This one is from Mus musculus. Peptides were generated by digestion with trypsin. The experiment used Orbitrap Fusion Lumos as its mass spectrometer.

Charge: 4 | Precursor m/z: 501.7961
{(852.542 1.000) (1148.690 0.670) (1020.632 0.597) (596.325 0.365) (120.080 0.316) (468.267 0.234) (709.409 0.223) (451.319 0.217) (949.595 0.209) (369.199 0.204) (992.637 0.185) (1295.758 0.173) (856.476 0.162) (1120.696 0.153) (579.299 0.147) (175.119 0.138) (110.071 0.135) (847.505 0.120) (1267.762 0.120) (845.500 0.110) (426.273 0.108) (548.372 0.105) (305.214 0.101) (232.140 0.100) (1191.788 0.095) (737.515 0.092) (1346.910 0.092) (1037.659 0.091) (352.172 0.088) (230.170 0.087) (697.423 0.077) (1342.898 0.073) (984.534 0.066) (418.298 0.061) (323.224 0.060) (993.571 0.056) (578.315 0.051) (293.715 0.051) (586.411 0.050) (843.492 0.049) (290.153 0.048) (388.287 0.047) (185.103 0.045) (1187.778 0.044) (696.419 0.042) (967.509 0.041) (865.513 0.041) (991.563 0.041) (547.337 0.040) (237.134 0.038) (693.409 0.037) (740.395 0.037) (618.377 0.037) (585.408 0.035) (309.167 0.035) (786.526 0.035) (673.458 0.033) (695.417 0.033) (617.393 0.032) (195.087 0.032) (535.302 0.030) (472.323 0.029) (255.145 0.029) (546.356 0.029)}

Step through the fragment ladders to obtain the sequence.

Since the precursor at m/z 501.7961 has charge 4+, its neutral mass is 2003.155 Da.

y ladder, read from the C-terminal end, beginning with water plus a proton (19.018):
y1 175.119: +156.101 = R
y2 232.140: +57.021 = G
y3 369.199: +137.059 = H
y4 468.267: +99.068 = V
y5 596.325: +128.058 = Q
y6 709.409: +113.084 = L/I
y7 856.476: +147.067 = F
y8 984.534: +128.058 = Q
Spacing between the final y ion and MH+: 1019.63 = a stretch that the mass alone does not identify

b ladder, read from the N-terminal end, beginning with a proton (1.007):
b1 737.515: +736.508 = K(+304.21) with the terminal +304.21
b2 852.542: +115.027 = D
b3 949.595: +97.053 = P
b4 1020.632: +71.037 = A
b5 1148.690: +128.058 = Q
b6 1295.758: +147.068 = F

Sequence matched: (tmtpro)-K(tmtpro)DPAQFLQVHGR (theoretical mass 2003.156 Da). The ladders do not distinguish L from I.

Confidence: very strong, 99%
Peak labels: 110.071 = H immonium; 120.080 = F immonium; 175.119 = y1; 185.103 = y3 2+; 195.087 = internal-HG; 232.140 = y2; 237.134 = internal-VH; 290.153 = y5-NH3 2+; 305.214 = tag ion; 352.172 = y3-NH3; 369.199 = y3; 468.267 = y4; 579.299 = y5-NH3; 596.325 = y5; 709.409 = y6; 737.515 = b1; 852.542 = b2; 856.476 = y7; 949.595 = b3; 967.509 = y8-NH3; 984.534 = y8; 992.637 = a4; 1020.632 = b4; 1120.696 = a5; 1148.690 = b5; 1267.762 = a6; 1295.758 = b6